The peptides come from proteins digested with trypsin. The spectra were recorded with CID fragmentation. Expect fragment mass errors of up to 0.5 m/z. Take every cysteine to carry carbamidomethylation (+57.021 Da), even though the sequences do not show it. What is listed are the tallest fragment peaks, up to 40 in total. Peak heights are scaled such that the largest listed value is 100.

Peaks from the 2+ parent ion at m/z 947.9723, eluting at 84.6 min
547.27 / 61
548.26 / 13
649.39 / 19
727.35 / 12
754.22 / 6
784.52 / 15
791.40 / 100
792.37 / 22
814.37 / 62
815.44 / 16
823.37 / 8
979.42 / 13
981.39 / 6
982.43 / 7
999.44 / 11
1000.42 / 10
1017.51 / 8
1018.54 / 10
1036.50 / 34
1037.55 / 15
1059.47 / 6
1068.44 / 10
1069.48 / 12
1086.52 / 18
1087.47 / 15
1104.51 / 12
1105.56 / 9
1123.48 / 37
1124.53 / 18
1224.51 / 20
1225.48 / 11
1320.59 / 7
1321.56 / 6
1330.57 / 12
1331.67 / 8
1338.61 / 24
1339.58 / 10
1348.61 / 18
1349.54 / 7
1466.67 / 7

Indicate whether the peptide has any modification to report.
Reportable modification: yes; oxidation on M13.

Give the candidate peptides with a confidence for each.
  ITLTQNTSGTSPM[Oxidation]PQFR - 99%

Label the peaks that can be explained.
* 547.27 = y(4)+
* 548.26 = y(4)+ isotope
* 784.52 = y(14)++
* 791.40 = y(6)+
* 792.37 = y(6)+ isotope
* 979.42 = y(8)+
* 999.44 = b(10)-H2O+
* 1017.51 = b(10)+
* 1018.54 = y(9)-H2O+
* 1036.50 = y(9)+
* 1037.55 = y(9)+ isotope
* 1086.52 = b(11)-H2O+
* 1104.51 = b(11)+
* 1105.56 = b(11)+ isotope
* 1123.48 = y(10)+
* 1124.53 = y(10)+ isotope
* 1224.51 = y(11)+
* 1225.48 = y(11)+ isotope
* 1330.57 = b(13)-H2O+
* 1331.67 = b(13)-H2O+ isotope
* 1338.61 = y(12)+
* 1339.58 = y(12)+ isotope
* 1348.61 = b(13)+
* 1349.54 = b(13)+ isotope
* 1466.67 = y(13)+

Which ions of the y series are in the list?
y4, y6, y8, y9, y10, y11, y12, y13 and y14.